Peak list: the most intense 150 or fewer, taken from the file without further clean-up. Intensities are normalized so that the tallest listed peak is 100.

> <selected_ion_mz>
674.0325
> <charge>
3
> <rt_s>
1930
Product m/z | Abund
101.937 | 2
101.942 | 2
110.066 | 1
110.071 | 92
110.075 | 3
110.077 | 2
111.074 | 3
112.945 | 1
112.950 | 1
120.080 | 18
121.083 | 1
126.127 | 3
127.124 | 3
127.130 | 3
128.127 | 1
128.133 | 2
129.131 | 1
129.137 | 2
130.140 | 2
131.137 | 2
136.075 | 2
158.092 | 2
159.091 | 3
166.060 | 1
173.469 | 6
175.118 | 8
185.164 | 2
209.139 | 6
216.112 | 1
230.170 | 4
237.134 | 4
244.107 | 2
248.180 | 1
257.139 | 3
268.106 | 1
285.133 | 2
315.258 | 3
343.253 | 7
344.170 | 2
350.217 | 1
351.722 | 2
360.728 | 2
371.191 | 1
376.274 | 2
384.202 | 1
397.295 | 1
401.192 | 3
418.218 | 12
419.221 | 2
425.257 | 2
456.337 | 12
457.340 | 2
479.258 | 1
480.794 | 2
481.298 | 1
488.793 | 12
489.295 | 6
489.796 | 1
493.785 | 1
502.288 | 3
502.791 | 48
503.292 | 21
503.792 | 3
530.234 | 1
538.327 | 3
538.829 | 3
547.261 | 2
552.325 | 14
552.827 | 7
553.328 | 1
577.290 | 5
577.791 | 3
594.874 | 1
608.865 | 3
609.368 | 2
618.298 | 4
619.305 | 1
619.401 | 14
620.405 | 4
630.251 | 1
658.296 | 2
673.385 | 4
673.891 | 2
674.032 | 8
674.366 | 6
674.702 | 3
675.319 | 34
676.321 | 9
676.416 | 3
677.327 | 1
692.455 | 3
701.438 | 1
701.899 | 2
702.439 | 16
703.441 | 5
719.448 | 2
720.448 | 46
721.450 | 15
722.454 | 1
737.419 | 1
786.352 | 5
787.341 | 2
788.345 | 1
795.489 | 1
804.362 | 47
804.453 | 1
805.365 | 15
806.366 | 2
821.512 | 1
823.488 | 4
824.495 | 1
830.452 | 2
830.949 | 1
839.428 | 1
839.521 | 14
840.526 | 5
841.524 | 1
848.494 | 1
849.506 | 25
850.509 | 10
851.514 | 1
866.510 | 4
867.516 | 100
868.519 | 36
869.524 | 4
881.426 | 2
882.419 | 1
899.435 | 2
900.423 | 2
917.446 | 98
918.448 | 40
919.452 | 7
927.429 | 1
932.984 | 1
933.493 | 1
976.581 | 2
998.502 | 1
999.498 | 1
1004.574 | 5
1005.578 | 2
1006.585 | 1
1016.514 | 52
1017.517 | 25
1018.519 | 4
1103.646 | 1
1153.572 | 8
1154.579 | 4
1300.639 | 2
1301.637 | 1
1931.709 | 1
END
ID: (+229.16)-IIYTFHVIEGAEGWR
Confidence: 0.99
Chemical formula: C93[13C]4H143N22[15N]O24 | Calculated monoisotopic mass: 2019.0781 Da | Precursor mass error: -1.2 ppm | Bond coverage: 13 of 14 | Source protein: Uncharacterized protein (CTHT_0062300, G0SE38) | Protein's organism: Chaetomium thermophilum | Measured neutral mass: 2019.076 Da | Residues the ladder does not order: E9-G10
Labelled peaks: 110.071 imm H, 111.074 imm H M+1, 120.080 imm F, 121.083 imm F M+1, 126.127 reporter ion, 127.124 reporter ion, 127.130 reporter ion, 128.127 reporter ion, 128.133 reporter ion, 129.131 reporter ion, 129.137 reporter ion, 130.140 reporter ion, 131.137 reporter ion, 136.075 imm Y, 158.092 y1-NH3, 159.091 imm W, 175.118 y1, 209.139 HV-CO internal, 216.112 GW-CO internal, 230.170 intact tag, 237.134 HV internal, 244.107 GW internal, 257.139 FH-CO internal, 285.133 FH internal, 315.258 a1, 343.253 b1, 344.170 y2-NH3, 350.217 HVI internal, 371.191 IEGA internal, 384.202 FHV internal, 401.192 y3-NH3, 418.218 y3, 419.221 y3 M+1, 456.337 b2, 457.340 b2 M+1, 479.258 HVIE internal, 493.785 b6-H2O++, 502.791 b6++, 503.292 b6++ M+1, 503.792 b6++ M+2, 530.234 y4-NH3, 547.261 y4, 552.325 b7++, 552.827 b7++ M+1, 553.328 b7++ M+2, 577.290 y10++, 577.791 y10++ M+1, 608.865 b8++, 609.368 b8++ M+1, 618.298 y5, 619.305 y5 M+1, 619.401 b3, 620.405 b3 M+1, 658.296 y6-NH3, 674.032 precursor+++, 674.366 precursor+++ M+1, 674.702 precursor+++ M+2, 692.455 a4, 701.899 b10++, 702.439 b4-H2O, 703.441 b4-H2O M+1, 720.448 b4, 721.450 b4 M+1, 722.454 b4 M+2, 737.419 b11++, 786.352 y7-H2O, 787.341 y7-NH3, 788.345 y7-NH3 M+1, 804.362 y7, 805.365 y7 M+1, 806.366 y7 M+2, 830.452 b13++, 830.949 b13++ M+1, 839.428 y14++, 839.521 a5, 840.526 a5 M+1, 841.524 a5 M+2, 849.506 b5-H2O, 850.509 b5-H2O M+1, 851.514 b5-H2O M+2, 867.516 b5, 868.519 b5 M+1, 869.524 b5 M+2, 899.435 y8-H2O, 900.423 y8-NH3, 917.446 y8, 918.448 y8 M+1, 919.452 y8 M+2, 976.581 a6, 998.502 y9-H2O, 999.498 y9-H2O M+1, 1004.574 b6, 1005.578 b6 M+1, 1006.585 b6 M+2, 1016.514 y9, 1017.517 y9 M+1, 1018.519 y9 M+2, 1103.646 b7, 1153.572 y10, 1154.579 y10 M+1, 1300.639 y11, 1301.637 y11 M+1

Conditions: Taxon: Thermochaetoides thermophila. The sample: strain: CGMCC 3.17990; material: mycelium; medium: CCM medium; time: 3 days growth; temperature: 30, 50 and 55 °C mixed in one TMT set; fraction: 15. Digestion was done with trypsin. The instrument was Q Exactive Plus, and the fragmentation method was HCD.